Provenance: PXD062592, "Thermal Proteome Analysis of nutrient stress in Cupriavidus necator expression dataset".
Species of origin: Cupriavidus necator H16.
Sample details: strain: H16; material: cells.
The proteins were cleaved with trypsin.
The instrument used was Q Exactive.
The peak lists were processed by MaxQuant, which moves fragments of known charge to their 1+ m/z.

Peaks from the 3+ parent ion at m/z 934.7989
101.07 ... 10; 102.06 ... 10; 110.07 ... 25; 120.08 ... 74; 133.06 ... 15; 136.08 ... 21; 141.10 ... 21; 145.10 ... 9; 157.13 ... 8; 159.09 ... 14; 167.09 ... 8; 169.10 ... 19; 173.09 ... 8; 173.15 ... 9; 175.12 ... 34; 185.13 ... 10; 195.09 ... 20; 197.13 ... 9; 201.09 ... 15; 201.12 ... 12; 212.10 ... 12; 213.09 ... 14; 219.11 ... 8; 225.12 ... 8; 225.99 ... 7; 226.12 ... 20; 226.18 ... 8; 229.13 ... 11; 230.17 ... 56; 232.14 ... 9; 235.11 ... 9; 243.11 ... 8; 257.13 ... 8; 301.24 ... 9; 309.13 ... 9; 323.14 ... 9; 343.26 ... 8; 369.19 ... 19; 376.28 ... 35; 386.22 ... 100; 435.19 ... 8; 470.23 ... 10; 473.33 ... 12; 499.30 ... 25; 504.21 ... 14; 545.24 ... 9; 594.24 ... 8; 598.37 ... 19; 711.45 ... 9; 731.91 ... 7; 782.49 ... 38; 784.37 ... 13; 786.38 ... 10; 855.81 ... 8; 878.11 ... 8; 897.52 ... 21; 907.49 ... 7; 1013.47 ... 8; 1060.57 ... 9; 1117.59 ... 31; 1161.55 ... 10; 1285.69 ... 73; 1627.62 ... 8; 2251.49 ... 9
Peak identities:
y1: 175.12
y2: 232.14
y4: 386.22
y5: 499.30
y6: 598.37
y7: 711.45
y8: 782.49
y9: 897.52
y10: 1060.57
y11: 1117.59
y13: 1285.69
b2: 195.09
b3: 309.13
b7: 784.37
y4-NH3: 369.19
a2: 167.09
int. PA-CO: 141.10
int. AL-CO: 157.13
int. PA: 169.10
int. AE-CO: 173.09
int. AL: 185.13
int. AE: 201.09
int. PGG: 212.10
int. DP: 213.09
int. FA: 219.11
int. PAG: 226.12
int. SF: 235.11
int. SFAE: 435.19
int. PAGYD: 504.21
immonium E: 102.06
immonium H: 110.07
immonium F: 120.08
immonium Y: 136.08
Sequence: GHNFTLNASFAEIDPAGYDALVIPGGR
Est. probability: 99%
Other contenders: n/a
Mods: none; Formula: C126H188N34O39; Monoisotopic mass: 2801.3773 Da; Precursor mass error: -0.9 ppm; Share of listed intensity explained: 67%; Bonds covered: 14 of 26; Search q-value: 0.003; Protein match: DJ-1/PfpI family protein (thiJ, Q0KEM7); Neutral mass: 2801.375 Da; Stretches of unproven order: G1-H2, F4-N7, A8-D14, P15-A16, P24-G25